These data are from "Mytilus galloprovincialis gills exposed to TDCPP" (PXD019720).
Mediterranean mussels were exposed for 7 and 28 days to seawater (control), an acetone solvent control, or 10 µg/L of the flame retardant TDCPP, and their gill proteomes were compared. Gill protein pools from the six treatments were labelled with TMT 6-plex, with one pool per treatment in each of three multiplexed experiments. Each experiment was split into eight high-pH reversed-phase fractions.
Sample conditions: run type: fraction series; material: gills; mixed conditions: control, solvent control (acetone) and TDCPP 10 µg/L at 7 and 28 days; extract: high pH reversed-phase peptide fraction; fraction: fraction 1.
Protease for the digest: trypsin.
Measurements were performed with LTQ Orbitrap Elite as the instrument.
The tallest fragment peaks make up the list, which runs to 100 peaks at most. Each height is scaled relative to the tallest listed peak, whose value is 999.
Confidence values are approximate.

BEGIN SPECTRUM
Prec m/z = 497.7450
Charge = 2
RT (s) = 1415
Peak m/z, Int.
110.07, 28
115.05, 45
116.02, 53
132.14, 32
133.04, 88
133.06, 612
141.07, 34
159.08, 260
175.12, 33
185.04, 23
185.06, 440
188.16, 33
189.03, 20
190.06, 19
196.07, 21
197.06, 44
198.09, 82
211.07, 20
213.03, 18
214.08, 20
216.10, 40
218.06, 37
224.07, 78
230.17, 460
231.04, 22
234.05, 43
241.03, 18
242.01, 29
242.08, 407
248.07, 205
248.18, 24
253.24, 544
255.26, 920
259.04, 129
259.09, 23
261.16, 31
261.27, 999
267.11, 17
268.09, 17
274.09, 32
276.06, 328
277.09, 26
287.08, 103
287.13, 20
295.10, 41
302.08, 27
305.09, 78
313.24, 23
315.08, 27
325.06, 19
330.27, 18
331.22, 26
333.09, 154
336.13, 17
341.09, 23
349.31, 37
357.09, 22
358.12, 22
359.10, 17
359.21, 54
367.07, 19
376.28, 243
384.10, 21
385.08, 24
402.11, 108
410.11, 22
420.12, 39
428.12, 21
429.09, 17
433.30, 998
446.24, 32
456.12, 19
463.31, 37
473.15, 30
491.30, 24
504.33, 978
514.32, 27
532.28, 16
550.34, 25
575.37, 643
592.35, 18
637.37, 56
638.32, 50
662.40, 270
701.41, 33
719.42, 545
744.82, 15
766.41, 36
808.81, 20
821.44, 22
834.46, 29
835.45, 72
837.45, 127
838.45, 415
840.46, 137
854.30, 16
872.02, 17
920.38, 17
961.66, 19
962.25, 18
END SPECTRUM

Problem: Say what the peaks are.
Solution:
376.28 y1
433.30 y2
504.33 y3
575.37 y4
662.40 y5
719.42 y6
276.06 b2
333.09 b3
420.12 b4
701.41 y6-18
315.08 b3-18
402.11 b4-18
473.15 b5-18
248.07 a2
305.09 a3
198.09 GSA-18 internal
216.10 GSA internal
287.13 GSAA internal
133.04 imm. C(cam)
230.17 tag ion

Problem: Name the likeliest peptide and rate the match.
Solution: DC[Carbamidomethyl]GSAAGK[TMT6plex]
Probability: 99%

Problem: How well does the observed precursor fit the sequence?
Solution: Theoretical m/z 497.7449; mass error +0.2 ppm.

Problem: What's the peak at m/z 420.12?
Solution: Peak m/z 420.12 -> b4: the first 4 residues (DCGS), charge 1+.